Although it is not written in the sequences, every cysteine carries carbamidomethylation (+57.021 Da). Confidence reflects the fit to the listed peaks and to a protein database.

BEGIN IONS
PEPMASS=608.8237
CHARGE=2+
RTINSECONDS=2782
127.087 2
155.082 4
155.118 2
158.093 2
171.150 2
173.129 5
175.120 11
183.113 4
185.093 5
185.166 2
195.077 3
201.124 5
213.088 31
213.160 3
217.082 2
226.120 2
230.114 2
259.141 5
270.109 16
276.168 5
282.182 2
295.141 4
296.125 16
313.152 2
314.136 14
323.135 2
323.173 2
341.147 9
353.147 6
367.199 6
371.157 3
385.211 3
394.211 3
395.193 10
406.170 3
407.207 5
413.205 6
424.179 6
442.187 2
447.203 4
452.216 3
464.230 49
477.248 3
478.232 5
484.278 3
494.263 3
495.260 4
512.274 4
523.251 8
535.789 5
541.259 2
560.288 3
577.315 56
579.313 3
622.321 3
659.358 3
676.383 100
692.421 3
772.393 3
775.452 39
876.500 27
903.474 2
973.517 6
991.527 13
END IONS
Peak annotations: 175.120 = y1, 276.168 = y2, 407.207 = y3, 464.230 = y4, 577.315 = y5, 676.383 = y6, 775.452 = y7, 876.500 = y8, 991.527 = y9, 226.120 = b3, 341.147 = b4, 541.259 = b6, 158.093 = y1-NH3, 259.141 = y2-NH3, 447.203 = y4-NH3, 560.288 = y5-NH3, 659.358 = y6-NH3, 973.517 = y9-H2O, 535.789 = y10-H2O++, 323.135 = b4-H2O, 424.179 = b5-H2O, 523.251 = b6-H2O, 622.321 = b7-H2O, 313.152 = a4, 127.087 = int. GP-CO, 155.082 = int. GP, 173.129 = int. TV-CO, 183.113 = int. TV-H2O, 185.093 = int. PD-CO, 185.166 = int. VI-CO, 201.124 = int. TV, 213.088 = int. PD, 213.160 = int. VI, 217.082 = int. DT, 270.109 = int. GPD, 296.125 = int. PDT-H2O, 314.136 = int. PDT, 371.157 = int. GPDT, 413.205 = int. PDTV, 512.274 = int. PDTVV
Peptide call: AGPDTVVIGMTR - 99%
Formula: C51H89N15O17S; Calculated monoisotopic mass: 1215.6282 Da; Mass error: +3.9 ppm; Bonds covered: 9 of 11; Protein match: NT-3 growth factor receptor (NTRK3, Q16288); Protein positions: 496-507; Organism: Homo sapiens; Precursor neutral mass: 1215.633 Da; Residues the ladder does not order: A1-P3

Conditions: The sample analysed here came from Homo sapiens. Fragmentation: HCD.